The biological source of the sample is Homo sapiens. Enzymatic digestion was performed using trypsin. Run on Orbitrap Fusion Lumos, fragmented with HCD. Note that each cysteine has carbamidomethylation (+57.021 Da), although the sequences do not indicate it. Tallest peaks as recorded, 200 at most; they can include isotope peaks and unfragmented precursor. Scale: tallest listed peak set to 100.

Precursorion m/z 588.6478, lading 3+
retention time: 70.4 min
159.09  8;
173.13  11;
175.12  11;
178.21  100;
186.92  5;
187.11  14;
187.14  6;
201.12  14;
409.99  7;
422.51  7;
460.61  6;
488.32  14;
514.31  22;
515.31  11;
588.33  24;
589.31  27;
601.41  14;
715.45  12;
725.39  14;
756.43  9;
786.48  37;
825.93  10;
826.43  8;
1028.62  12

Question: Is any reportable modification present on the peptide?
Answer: Yes (a diglycine remnant of ubiquitin on K8).

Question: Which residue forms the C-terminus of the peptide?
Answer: R = arginine.

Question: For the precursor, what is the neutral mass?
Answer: The expression (m/z − 1.00728) × 3 evaluates to 1762.922 Da.

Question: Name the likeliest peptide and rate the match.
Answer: ISDSEGFK[+114.0429]ANLSLLR (99%)

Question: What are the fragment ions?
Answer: 786.48 (y7); 488.32 (y4); 201.12 (b2); 601.41 (y5); 1028.62 (y8); 715.45 (y6); 175.12 (y1); 173.13 (a2); 825.93 (y14^2); 826.43 (y14^2 13C)

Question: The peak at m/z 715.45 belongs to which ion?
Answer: m/z 715.45 is due to y6, that is, the last 6 residues (NLSLLR), charge 1+.